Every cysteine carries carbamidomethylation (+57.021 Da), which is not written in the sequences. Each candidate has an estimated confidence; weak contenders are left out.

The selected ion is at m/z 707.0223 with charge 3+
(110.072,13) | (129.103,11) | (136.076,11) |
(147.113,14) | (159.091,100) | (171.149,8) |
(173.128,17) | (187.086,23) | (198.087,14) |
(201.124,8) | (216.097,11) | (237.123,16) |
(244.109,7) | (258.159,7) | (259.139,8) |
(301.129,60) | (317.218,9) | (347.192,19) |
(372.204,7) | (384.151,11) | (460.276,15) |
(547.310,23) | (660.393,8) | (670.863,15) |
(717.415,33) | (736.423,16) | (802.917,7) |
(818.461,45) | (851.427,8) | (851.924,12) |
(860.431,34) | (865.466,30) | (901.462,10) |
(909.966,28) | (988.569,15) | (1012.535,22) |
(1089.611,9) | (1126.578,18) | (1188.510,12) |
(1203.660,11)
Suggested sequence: GGWVDTYHNTGITGITEAVK
How sure: very high
Also possible: n/a
Modifications: none; Theoretical neutral mass: 2118.0382 Da; Matched intensity: 70%; From protein: Ubiquitin-like-conjugating enzyme ATG3 (ATG3, Q9NT62); Position in protein: 105-124; Taxon: Homo sapiens; Measured neutral mass: 2118.045 Da
Interpreted peaks:
147.113  y1
317.218  y3
547.310  y5
660.393  y6
717.415  y7
818.461  y8
988.569  y10
1089.611  y11
1203.660  y12
670.863  y13²⁺
802.917  y15²⁺
860.431  y16²⁺
909.966  y17²⁺
301.129  b3
1188.510  b11
129.103  y1-H2O
851.427  y16-H2O²⁺
851.924  y16-NH3²⁺
901.462  y17-NH3²⁺
198.087  int(NT-H2O)
216.097  int(NT)
244.109  int(GW)
110.072  immonium H
136.076  immonium Y
159.091  immonium W

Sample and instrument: Sample origin: Homo sapiens. The technique used to fragment the peptides was HCD.